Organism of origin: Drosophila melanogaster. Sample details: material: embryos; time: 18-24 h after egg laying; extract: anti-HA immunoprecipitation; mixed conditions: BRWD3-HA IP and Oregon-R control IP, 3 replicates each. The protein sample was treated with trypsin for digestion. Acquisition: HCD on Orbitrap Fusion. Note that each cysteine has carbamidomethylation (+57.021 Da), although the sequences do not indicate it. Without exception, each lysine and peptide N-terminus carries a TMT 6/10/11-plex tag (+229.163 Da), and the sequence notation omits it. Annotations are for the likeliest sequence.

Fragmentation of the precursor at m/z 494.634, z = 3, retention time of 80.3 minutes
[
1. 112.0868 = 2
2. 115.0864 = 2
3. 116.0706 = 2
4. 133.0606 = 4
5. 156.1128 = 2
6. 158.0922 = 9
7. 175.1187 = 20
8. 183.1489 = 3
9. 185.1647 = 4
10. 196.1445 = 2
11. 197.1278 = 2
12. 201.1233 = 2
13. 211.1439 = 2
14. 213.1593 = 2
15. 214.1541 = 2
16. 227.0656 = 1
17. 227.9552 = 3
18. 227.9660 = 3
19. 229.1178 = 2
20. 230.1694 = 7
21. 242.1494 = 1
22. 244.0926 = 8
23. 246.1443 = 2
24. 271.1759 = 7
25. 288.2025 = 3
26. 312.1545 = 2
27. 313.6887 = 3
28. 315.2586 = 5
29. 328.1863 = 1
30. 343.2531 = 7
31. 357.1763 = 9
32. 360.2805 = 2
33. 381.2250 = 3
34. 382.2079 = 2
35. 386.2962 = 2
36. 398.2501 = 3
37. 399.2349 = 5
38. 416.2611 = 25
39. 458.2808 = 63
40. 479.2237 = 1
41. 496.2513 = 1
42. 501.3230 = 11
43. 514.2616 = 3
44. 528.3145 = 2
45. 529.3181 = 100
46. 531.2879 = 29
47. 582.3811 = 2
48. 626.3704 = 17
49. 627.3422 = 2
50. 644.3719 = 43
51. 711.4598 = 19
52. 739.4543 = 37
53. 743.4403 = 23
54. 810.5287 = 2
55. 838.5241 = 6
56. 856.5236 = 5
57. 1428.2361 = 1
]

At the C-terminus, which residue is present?
R, that is, arginine.

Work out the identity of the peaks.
{"y1": 175.1187, "y2": 288.2025, "y3": 416.2611, "y4": 531.2879, "y5": 644.3719, "y6": 743.4403, "y7": 856.5236, "b1": 343.2531, "b2": 458.2808, "b3": 529.3181, "b4": 626.3704, "b5": 739.4543, "b6": 838.5241, "y1-NH3": 158.0922, "y2-NH3": 271.1759, "y3-H2O": 398.2501, "y3-NH3": 399.2349, "y4-NH3": 514.2616, "y5-NH3": 627.3422, "a1": 315.2586, "a3": 501.3230, "a5": 711.4598, "a6": 810.5287, "internal PL-CO": 183.1489, "internal LV-CO": 185.1647, "internal LD-CO": 201.1233, "internal PL": 211.1439, "internal LV": 213.1593, "internal QL-CO": 214.1541, "internal LD": 229.1178, "internal QL": 242.1494, "internal DQ": 244.0926, "internal VLD": 328.1863, "internal LDQ": 357.1763, "imm R-NH3": 112.0868, "whole tag": 230.1694}

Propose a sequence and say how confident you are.
1. IDAPLVLDQLR, 0.99

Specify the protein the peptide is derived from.
Myosin heavy chain, non-muscle (zip, Q99323), residues 774 to 784; number of other genes with the same peptide: 2.

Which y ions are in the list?
y1, y2, y3, y4, y5, y6 and y7.

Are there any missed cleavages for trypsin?
No site was missed.

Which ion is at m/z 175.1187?
The annotation at m/z 175.1187 is y1, which stands for the last residue (R), charge 1+.